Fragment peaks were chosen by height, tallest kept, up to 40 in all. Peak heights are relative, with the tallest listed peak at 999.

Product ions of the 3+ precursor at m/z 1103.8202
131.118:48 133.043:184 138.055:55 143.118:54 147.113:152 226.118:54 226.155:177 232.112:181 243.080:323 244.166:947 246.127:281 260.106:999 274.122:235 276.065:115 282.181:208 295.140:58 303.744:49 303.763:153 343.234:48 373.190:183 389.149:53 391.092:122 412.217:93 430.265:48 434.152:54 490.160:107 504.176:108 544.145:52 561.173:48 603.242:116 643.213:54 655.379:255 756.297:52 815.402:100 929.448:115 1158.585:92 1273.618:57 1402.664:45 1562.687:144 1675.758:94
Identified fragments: immonium C(cam) 133.043, y1 147.113, int PGA 226.118, y2-H2O 226.155, a2 232.112, y2 244.166, int C[+57.0215]I-CO 246.127, b2 260.106, int C[+57.0215]I 274.122, int C[+57.0215]D 276.065, y3 343.234, b3 373.190, int IC[+57.0215]D 389.149, int C[+57.0215]DD 391.092, int PGASV 412.217, y4 430.265, int C[+57.0215]IC[+57.0215] 434.152, int C[+57.0215]DDV 490.160, int LC[+57.0215]DD 504.176, y7 655.379, y8 815.402, y9 929.448, y11 1158.585, y12 1273.618, y13 1402.664, y14 1562.687, y15 1675.758
Top hit: VC[+57.0215]IC[+57.0215]DNGNVLC[+57.0215]DDVIC[+57.0215]EDTKNC[+57.0215]PGASVPK [99%]
Elemental formula: C132H217N39O50S5 | Intensity explained: 80% | Backbone bonds with an ion: 14 of 28 | From protein: Collagen type I alpha 1 chain (COL1A1, A0A9L0RB71) | Position in protein: 52-80 | Precursor neutral mass: 3308.439 Da | Order not shown by the fragments: V1-C2, C4-V14, T19-K20, P23-A25

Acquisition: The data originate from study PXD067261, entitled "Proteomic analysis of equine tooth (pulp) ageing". Sample from Equus caballus. Enzymatic digestion was performed using trypsin. Acquisition was done on Q Exactive HF.